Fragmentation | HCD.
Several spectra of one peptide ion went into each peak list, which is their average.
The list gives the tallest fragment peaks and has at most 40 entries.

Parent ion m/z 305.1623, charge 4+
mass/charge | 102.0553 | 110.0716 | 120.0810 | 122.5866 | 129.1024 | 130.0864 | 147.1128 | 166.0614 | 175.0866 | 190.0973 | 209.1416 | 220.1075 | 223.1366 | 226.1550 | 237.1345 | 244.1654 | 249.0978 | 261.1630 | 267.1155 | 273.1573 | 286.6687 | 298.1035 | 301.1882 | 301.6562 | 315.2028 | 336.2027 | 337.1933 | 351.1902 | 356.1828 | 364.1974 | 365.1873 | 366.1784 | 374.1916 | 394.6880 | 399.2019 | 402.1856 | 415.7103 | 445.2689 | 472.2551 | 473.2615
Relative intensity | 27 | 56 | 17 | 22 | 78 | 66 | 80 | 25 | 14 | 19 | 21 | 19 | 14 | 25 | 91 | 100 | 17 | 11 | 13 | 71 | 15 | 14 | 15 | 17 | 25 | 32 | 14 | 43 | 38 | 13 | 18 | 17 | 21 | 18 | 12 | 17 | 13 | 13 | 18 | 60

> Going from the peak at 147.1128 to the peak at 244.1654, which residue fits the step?
The observed gap, 97.0526, agrees with the residue mass of proline (P), 97.0528.

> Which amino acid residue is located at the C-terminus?
Lysine, K.

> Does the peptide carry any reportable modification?
Nope.

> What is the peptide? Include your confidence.
VHVHVEEGSPK
Certainty: 99%

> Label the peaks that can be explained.
y1 147.1128; y2 244.1654; y2²⁺ 122.5866; b2 237.1345; b3 336.2027; b4 473.2615; b5²⁺ 286.6687; b6²⁺ 351.1902; b7²⁺ 415.7103; y1-H2O 129.1024; y1-NH3 130.0864; y2-H2O 226.1550; a2 209.1416; a4 445.2689; internal-HVE 366.1784; internal-HVH 374.1916; imm(E) 102.0553; imm(H) 110.0716

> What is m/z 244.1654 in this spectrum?
The ion y2 gives the peak at m/z 244.1654; it corresponds to the last 2 residues (PK), charge 1+.

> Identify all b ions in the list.
b2, b3, b4, b5, b6 and b7.

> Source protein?
Universal stress protein F (uspF, P37903), residues 86 to 96.

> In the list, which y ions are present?
y1 and y2.